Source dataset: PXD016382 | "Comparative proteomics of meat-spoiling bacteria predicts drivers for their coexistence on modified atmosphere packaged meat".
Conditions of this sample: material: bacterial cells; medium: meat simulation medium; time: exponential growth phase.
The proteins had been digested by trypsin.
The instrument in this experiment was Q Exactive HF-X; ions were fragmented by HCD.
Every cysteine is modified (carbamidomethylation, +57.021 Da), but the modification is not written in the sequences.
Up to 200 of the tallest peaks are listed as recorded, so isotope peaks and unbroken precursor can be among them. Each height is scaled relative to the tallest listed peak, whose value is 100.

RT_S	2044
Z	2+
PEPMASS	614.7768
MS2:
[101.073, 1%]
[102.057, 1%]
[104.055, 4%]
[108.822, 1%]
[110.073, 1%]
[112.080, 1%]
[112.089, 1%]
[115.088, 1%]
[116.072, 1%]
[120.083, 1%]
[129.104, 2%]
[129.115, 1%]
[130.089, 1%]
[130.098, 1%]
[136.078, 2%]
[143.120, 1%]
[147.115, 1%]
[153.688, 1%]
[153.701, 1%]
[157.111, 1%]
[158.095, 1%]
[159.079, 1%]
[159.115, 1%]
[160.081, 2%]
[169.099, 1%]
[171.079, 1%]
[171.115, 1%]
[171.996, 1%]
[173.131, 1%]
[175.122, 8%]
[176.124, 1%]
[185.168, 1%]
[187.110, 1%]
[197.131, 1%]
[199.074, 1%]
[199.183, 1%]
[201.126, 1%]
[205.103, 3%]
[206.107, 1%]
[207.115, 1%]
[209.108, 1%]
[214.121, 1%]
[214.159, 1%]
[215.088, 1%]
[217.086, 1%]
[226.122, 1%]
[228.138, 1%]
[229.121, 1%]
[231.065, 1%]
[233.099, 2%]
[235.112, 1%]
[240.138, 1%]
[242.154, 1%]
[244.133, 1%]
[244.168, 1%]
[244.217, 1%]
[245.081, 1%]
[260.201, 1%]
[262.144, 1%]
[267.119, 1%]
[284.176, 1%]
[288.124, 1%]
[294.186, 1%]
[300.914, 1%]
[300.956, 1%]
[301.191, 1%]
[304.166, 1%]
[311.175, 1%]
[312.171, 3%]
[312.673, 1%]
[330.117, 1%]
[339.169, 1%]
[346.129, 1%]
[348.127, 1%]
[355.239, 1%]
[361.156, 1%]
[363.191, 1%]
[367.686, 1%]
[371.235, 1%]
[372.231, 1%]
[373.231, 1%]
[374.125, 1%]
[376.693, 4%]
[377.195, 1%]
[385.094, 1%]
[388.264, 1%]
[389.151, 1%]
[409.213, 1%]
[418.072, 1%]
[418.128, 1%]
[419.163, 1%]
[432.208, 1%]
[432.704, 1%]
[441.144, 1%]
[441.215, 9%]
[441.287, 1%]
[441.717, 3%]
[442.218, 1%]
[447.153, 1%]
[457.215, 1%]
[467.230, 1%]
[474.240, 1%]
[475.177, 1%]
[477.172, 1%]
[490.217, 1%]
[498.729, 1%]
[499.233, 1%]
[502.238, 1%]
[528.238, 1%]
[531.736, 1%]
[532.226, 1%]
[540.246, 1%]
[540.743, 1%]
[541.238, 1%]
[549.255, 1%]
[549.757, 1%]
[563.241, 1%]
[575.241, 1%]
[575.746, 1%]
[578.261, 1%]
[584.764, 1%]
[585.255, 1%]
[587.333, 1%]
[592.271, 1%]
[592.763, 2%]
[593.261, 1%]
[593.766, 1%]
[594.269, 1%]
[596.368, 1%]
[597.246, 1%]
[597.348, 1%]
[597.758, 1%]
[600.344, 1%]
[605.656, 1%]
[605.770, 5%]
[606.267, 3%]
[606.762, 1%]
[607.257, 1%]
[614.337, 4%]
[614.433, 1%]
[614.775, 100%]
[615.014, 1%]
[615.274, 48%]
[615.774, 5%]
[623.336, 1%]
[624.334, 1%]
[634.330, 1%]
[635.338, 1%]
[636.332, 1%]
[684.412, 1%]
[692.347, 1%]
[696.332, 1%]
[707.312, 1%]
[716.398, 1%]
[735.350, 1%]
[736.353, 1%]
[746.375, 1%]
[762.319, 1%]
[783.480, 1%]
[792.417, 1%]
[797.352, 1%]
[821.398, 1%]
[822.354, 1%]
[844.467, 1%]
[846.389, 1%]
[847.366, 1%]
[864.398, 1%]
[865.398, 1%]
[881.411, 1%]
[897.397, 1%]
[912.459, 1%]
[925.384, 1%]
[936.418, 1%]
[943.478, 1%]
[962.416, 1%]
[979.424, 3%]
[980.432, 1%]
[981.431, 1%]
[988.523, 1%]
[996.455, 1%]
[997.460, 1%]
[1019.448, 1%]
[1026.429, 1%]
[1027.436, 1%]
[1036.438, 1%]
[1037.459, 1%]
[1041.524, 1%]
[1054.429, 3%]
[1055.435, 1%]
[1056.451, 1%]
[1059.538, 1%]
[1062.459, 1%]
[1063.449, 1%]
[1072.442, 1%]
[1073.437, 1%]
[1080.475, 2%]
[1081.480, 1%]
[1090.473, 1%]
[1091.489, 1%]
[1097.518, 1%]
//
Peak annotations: 175.122 = y1 +R, 304.166 = y2 +E, 467.230 = y3 +Y, 623.336 = y4 +R, 312.171 = y4²⁺, 376.693 = y5²⁺ +E, 441.215 = y6²⁺ +E, 996.455 = y7 +D, 498.729 = y7²⁺, 549.255 = y8²⁺ +T, 233.099 = b2 +MT, 348.127 = b3 +D, 477.172 = b4 +E, 762.319 = b6 +ER, 925.384 = b7 +Y, 1054.429 = b8 +E, 157.111 = y1-H2O, 158.095 = y1-NH3, 735.350 = y5-NH3, 367.686 = y5-H2O²⁺, 864.398 = y6-NH3, 432.208 = y6-H2O²⁺, 432.704 = y6-NH3²⁺, 979.424 = y7-NH3, 490.217 = y7-NH3²⁺, 1080.475 = y8-NH3, 540.246 = y8-H2O²⁺, 540.743 = y8-NH3²⁺, 215.088 = b2-H2O, 330.117 = b3-H2O, 205.103 = a2, 1026.429 = a8, 605.770 = precursor-H2O²⁺, 614.775 = precursor²⁺, 199.074 = internal TD-H2O, 217.086 = internal TD, 245.081 = internal DE, 346.129 = internal TDE, 374.125 = internal DEE, 475.177 = internal TDEE, 578.261 = internal EERY, 102.057 = E immonium, 104.055 = M immonium, 112.089 = R-NH3 immonium, 129.115 = R immonium, 136.078 = Y immonium, 176.124 = y1+i, 206.107 = a2+i, 312.673 = y4²⁺+i, 377.195 = y5²⁺+i, 441.717 = y6²⁺+i, 442.218 = y6²⁺+2i, 499.233 = y7²⁺+i, 549.757 = y8²⁺+i, 606.267 = precursor-H2O²⁺+i, 615.274 = precursor²⁺+i, 615.774 = precursor²⁺+2i, 624.334 = y4+i, 736.353 = y5-NH3+i, 865.398 = y6-NH3+i, 980.432 = y7-NH3+i, 981.431 = y7-NH3+2i, 997.460 = y7+i, 1027.436 = a8+i, 1055.435 = b8+i, 1081.480 = y8-NH3+i
Hits: {"MTDEERYER": "confident"}
Chemical formula: C49H77N15O20S; Calculated monoisotopic mass: 1227.5190 Da; Error: +16.3 ppm; From protein: DNA-directed RNA polymerase subunit beta' (rpoC, P77839); Residues: 692-700; Taxon: Brochothrix thermosphacta